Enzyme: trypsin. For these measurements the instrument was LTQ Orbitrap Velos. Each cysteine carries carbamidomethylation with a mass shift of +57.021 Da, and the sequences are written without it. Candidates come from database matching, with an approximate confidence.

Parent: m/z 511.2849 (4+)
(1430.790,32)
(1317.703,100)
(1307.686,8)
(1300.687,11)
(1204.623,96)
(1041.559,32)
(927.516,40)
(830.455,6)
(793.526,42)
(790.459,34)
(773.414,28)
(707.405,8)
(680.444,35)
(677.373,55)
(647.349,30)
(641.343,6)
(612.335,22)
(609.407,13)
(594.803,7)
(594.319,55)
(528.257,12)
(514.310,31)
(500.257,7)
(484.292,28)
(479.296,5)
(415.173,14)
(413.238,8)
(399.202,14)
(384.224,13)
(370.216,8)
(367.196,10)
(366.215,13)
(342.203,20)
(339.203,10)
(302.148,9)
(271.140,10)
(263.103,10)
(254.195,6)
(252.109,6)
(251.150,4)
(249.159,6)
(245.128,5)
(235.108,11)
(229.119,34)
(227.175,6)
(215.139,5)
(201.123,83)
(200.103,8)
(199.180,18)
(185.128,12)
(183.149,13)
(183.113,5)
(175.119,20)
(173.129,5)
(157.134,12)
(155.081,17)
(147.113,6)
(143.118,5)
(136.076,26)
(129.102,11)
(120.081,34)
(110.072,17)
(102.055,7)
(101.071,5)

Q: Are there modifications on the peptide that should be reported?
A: No reportable modification.

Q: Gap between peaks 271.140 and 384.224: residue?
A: The match is leucine or isoleucine (L/I): gap 113.084, residue mass 113.084.

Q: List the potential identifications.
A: QAALLDIIYNHIYPNKR - 0.99

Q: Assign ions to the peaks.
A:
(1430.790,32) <y(11)>
(1317.703,100) <y(10)>
(1307.686,8) <unknown>
(1300.687,11) <y(10)-NH3>
(1204.623,96) <y(9)>
(1041.559,32) <y(8)>
(927.516,40) <y(7)>
(830.455,6) <unknown>
(793.526,42) <unknown>
(790.459,34) <y(6)>
(773.414,28) <y(12)(2+)>
(707.405,8) <b(7)-H2O>
(680.444,35) <unknown>
(677.373,55) <y(5)>
(647.349,30) <unknown>
(641.343,6) <unknown>
(612.335,22) <b(6)>
(609.407,13) <unknown>
(594.803,7) <unknown>
(594.319,55) <b(6)-H2O>
(528.257,12) <internal-IYNH>
(514.310,31) <y(4)>
(500.257,7) <unknown>
(484.292,28) <unknown>
(479.296,5) <b(5)-H2O>
(415.173,14) <internal-YNH>
(413.238,8) <internal-ALLD>
(399.202,14) <unknown>
(384.224,13) <b(4)>
(370.216,8) <unknown>
(367.196,10) <b(4)-NH3>
(366.215,13) <b(4)-H2O>
(342.203,20) <internal-LLD>
(339.203,10) <unknown>
(302.148,9) <unknown>
(271.140,10) <b(3)>
(263.103,10) <unknown>
(254.195,6) <unknown>
(252.109,6) <internal-NH>
(251.150,4) <internal-HI>
(249.159,6) <unknown>
(245.128,5) <unknown>
(235.108,11) <unknown>
(229.119,34) <internal-LD>
(227.175,6) <internal-LL>
(215.139,5) <unknown>
(201.123,83) <internal-LD-CO>
(200.103,8) <b(2)>
(199.180,18) <internal-LL-CO>
(185.128,12) <internal-AL>
(183.149,13) <unknown>
(183.113,5) <unknown>
(175.119,20) <y(1)>
(173.129,5) <unknown>
(157.134,12) <internal-AL-CO>
(155.081,17) <unknown>
(147.113,6) <unknown>
(143.118,5) <unknown>
(136.076,26) <Imm-Y>
(129.102,11) <unknown>
(120.081,34) <unknown>
(110.072,17) <Imm-H>
(102.055,7) <unknown>
(101.071,5) <a(1)>

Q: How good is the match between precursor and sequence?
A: theoretical_mz=511.2850; error=-0.2 ppm.

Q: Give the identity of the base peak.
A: The ion y(10) accounts for m/z 1317.703: the last 10 residues (IYNHIYPNKR), charge 1+.

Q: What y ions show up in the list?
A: y1, y4, y5, y6, y7, y8, y9, y10, y11 and y12.

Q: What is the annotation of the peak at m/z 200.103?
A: m/z 200.103 is assigned as b(2), that is, the first 2 residues (QA), charge 1+.